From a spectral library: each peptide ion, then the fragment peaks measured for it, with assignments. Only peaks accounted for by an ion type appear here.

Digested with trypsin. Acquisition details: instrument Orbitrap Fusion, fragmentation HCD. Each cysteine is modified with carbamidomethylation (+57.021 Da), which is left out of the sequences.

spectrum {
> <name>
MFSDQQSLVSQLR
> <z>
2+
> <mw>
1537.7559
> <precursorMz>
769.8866
MZ | Height | annotation
:-: | :-: | :-:
1260.655 | 56 | y11
1173.621 | 27 | y10
1058.595 | 29 | y9
930.538 | 65 | y8
802.477 | 100 | y7
715.448 | 35 | y6
602.363 | 57 | y5
503.293 | 77 | y4
279.116 | 26 | b2
251.121 | 87 | a2
175.119 | 29 | y1
120.081 | 31 | Imm-F
}
P(correct): 99%